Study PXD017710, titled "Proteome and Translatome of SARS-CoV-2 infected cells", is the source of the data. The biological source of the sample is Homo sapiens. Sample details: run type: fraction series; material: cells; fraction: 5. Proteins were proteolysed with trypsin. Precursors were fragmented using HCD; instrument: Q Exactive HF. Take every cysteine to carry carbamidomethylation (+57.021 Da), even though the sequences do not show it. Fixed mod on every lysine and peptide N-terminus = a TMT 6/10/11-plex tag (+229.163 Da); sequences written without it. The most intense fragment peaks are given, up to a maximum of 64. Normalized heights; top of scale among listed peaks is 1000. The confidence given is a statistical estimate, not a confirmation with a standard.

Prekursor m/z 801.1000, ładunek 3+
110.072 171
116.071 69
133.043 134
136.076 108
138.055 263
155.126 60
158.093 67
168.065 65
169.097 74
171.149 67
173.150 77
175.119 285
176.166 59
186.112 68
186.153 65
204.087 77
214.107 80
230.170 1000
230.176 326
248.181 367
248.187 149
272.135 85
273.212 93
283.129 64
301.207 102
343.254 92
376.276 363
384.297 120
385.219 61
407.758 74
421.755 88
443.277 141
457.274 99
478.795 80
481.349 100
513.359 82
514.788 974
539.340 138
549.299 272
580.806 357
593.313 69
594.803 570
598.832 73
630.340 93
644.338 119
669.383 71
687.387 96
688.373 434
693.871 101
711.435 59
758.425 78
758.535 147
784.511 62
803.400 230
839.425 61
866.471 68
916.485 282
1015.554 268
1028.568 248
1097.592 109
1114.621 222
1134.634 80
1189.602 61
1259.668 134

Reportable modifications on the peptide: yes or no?
Nope.

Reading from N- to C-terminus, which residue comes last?
Arginine, i.e. R.

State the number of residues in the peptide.
Length: 19 residues.

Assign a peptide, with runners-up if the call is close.
RLTQNADCVVVLDNTALNR
Reliability: near certain

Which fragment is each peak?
{"133.043": "imm(C(cam))", "158.093": "y1-NH3", "175.119": "y1", "230.170": "intact tag", "272.135": "y2-NH3", "385.219": "y3-NH3", "421.755": "b5++", "457.274": "b6++", "481.349": "b2-H2O", "514.788": "b7++", "549.299": "y10-NH3++", "594.803": "b8++", "598.832": "y11-NH3++", "644.338": "b9++", "688.373": "y6", "693.871": "b10++", "711.435": "b4-NH3", "803.400": "y7", "916.485": "y8", "1015.554": "y9", "1028.568": "b7", "1097.592": "y10-NH3", "1114.621": "y10"}